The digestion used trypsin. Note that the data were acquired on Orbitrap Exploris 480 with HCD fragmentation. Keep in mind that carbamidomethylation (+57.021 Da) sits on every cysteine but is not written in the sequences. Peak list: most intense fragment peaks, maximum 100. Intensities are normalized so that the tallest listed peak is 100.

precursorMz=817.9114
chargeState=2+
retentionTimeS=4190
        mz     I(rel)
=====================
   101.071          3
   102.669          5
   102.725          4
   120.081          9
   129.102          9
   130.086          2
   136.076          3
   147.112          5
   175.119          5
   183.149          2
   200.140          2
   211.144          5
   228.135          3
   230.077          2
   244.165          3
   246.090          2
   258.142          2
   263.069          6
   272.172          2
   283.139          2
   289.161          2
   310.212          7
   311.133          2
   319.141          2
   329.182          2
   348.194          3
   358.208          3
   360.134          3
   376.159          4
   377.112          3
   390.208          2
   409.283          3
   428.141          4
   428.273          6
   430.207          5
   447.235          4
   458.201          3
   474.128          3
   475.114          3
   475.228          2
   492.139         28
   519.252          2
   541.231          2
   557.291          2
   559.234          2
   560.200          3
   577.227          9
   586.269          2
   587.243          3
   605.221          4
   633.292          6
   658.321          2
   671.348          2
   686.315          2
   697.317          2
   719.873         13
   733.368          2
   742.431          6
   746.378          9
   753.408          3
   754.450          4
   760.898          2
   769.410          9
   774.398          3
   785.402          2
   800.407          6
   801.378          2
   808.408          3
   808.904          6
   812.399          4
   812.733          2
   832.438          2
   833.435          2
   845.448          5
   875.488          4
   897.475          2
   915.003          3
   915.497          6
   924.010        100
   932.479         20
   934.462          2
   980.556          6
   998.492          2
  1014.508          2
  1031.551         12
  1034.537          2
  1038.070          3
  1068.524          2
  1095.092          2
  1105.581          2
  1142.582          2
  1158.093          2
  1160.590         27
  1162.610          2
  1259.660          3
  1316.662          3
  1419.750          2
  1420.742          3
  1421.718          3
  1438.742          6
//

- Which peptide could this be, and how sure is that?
  FGNGVEVSVLNETGGR, 0.99

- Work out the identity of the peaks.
  F immonium: 120.081
y1: 175.119
y3: 289.161
b3: 319.141
b4: 376.159
y4: 390.208
a5: 447.235
b5-NH3: 458.201
b5: 475.228
y5: 519.252
b6-H2O: 586.269
b6-NH3: 587.243
y6: 633.292
b7-NH3: 686.315
y7: 746.378
parent-H2O^2+: 808.904
y8: 845.448
y9: 932.479
y10-NH3: 1014.508
y10: 1031.551
y11-H2O: 1142.582
y11: 1160.590
y12: 1259.660
y13: 1316.662
Likely co-fragmented peptide: M[Oxidation]DNDIPLVVPEVNAADAKDRPR, charge 3, m/z 817.75; its peaks: b2 263.069, y2 272.172, b3 377.112, y3 428.273, b4 492.139, b5 605.221, y6 742.431, y13 1438.742